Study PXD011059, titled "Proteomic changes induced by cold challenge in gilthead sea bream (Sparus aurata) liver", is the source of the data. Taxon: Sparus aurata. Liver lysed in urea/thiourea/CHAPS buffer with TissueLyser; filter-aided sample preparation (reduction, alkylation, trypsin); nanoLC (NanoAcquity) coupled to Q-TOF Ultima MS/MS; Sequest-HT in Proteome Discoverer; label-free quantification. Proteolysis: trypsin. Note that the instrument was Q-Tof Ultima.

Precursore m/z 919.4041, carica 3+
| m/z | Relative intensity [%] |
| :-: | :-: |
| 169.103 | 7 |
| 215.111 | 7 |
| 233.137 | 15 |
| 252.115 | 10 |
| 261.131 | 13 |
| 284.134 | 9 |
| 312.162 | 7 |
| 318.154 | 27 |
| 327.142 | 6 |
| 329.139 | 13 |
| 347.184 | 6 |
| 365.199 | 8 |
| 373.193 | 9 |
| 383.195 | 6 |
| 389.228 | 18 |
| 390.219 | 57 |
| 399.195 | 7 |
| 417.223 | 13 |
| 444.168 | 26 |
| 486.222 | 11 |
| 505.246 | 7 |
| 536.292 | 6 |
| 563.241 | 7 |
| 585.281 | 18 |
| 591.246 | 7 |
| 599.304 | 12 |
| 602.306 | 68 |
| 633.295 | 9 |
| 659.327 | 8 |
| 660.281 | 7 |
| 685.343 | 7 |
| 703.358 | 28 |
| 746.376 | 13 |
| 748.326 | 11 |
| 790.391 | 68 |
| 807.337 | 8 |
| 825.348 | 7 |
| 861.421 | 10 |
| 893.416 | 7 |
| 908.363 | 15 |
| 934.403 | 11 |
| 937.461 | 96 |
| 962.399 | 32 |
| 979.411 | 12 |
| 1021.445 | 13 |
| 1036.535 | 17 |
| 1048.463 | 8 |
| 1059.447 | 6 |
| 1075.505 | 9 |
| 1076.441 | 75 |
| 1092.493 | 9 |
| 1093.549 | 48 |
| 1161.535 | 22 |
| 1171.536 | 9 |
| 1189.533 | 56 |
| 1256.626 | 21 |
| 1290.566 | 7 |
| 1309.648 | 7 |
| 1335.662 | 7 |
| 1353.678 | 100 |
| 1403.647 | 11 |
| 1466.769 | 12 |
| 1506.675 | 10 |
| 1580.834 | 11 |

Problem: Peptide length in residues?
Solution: 24 residues.

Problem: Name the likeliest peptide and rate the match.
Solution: VDPAC(cam)DFSFHNLPYGVFSTPDNTR
Assignment confidence: 0.99
Next best: none found

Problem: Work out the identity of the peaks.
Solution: 390.219 y3, 505.246 y4, 602.306 y5, 703.358 y6, 790.391 y7, 937.461 y8, 1036.535 y9, 1093.549 y10, 1256.626 y11, 1353.678 y12, 1466.769 y13, 1580.834 y14, 215.111 b2, 312.162 b3, 1290.566 b11, 1403.647 b12, 373.193 y3-NH3, 585.281 y5-NH3, 685.343 y6-H2O, 1335.662 y12-H2O, 365.199 b4-H2O, 1021.445 b9-H2O, 169.103 internal-PA, 233.137 internal-PY-CO, 252.115 internal-HN, 261.131 internal-PY, 284.134 internal-DPA, 318.154 internal-PYG, 327.142 internal-PDN, 329.139 internal-PAC(cam), 399.195 internal-FHN, 417.223 internal-PYGV, 444.168 internal-DPAC(cam), 486.222 internal-SFHN, 591.246 internal-PAC(cam)DF

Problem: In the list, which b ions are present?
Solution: b2, b3, b11 and b12.

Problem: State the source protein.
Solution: Fumarylacetoacetase (FAH, A0A671THW5), residues 24 to 47.

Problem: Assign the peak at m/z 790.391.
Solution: The peak at m/z 790.391 is y7: the last 7 residues (STPDNTR), charge 1+.

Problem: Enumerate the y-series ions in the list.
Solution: y3, y4, y5, y6, y7, y8, y9, y10, y11, y12, y13 and y14.